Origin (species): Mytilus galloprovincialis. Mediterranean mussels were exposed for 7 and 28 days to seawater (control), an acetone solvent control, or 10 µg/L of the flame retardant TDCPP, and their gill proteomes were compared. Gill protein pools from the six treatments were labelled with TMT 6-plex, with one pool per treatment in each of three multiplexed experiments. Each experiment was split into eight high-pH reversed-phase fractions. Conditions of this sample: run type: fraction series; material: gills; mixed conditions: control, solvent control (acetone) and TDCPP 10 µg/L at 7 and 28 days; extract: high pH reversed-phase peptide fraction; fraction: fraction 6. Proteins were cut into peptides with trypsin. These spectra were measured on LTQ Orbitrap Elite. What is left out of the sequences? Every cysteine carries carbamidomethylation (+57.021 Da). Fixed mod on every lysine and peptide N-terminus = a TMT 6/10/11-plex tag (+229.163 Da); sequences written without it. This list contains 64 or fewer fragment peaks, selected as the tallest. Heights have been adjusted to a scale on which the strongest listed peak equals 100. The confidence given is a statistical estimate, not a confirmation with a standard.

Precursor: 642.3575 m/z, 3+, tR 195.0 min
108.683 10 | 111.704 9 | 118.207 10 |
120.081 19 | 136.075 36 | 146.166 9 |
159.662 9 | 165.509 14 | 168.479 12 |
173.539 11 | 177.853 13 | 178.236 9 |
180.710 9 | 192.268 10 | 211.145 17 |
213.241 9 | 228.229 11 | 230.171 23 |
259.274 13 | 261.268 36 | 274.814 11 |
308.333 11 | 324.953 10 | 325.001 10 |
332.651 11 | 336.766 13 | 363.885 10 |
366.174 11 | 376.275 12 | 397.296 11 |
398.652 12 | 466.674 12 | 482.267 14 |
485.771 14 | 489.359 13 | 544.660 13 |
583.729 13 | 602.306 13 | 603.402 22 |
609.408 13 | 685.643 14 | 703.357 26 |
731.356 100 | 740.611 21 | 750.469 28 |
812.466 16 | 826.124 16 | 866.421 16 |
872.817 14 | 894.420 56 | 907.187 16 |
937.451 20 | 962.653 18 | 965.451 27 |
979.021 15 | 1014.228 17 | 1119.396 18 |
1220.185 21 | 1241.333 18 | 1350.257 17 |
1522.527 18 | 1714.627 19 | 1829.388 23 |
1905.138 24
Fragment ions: b4 at 731.356, b5 at 894.420, Y immonium at 136.075, y4 at 750.469, b6 at 965.451, a4 at 703.357, whole tag at 230.171, y3 at 603.402, F immonium at 120.081, a5 at 866.421, y2 at 489.359, y1 at 376.275
Possible peptides:
- EGWEYAPLFNLK (near certain, 99%)
Calculated monoisotopic mass: 1924.0500 Da
Bonds covered: 7 of 11
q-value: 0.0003
Neutral mass: 1924.051 Da
Order not shown by the fragments: E1-E4, P7-L8